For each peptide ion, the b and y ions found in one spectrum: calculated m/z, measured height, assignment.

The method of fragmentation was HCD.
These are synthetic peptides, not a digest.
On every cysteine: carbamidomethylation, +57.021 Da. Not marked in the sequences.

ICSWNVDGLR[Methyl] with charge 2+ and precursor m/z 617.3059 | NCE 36
189.135 45 y1
274.122 42 b2
302.219 6 y2
359.240 81 y3
361.154 8 b3
474.267 29 y4
560.764 1 y9^2
573.336 27 y5
687.378 51 y6
873.458 34 y7
960.490 100 y8
1120.520 21 y9

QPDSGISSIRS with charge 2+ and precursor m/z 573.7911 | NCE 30
106.050 1 y1
226.119 1 b2
262.151 10 y2
375.235 6 y3
462.267 24 y4
509.762 7 y10^2
521.270 15 b10^2
549.299 100 y5
662.383 21 y6
719.405 34 y7
806.437 13 y8
921.464 18 y9
1018.516 2 y10

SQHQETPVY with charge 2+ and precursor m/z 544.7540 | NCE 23
182.081 85 y1
281.150 6 y2
353.157 3 b3
356.156 3 b6^2
378.202 55 y3
404.683 74 b7^2
454.217 98 b8^2
479.250 6 y4
481.215 3 b4
610.258 12 b5
711.306 80 b6
808.358 4 b7
907.427 100 b8

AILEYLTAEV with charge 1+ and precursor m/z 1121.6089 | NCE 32
185.128 38 b2
247.129 7 y2
298.213 58 b3
318.166 4 y3
419.214 5 y4
427.255 100 b4
532.298 10 y5
590.318 90 b5
695.361 4 y6
703.403 21 b6
804.450 14 b7
875.487 6 b8
1004.530 4 b9

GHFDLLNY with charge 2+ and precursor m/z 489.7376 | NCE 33
182.081 48 y1
195.088 31 b2
285.637 2 b5^2
296.124 12 y2
342.156 13 b3
457.183 57 b4
570.267 100 b5
683.351 29 b6
797.394 9 b7

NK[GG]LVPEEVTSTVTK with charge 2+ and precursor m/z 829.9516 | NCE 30
147.113 1 y1
248.160 2 y2
347.229 2 y3
357.188 24 b2
448.277 2 y4
470.272 25 b3
535.309 5 y5
545.785 2 y10^2
569.341 34 b4
636.356 6 y6
735.425 3 y7
772.930 2 y13^2
864.467 3 y8
924.479 1 b7
993.510 2 y9
1023.547 1 b8
1090.563 100 y10
1189.631 24 y11
1302.715 16 y12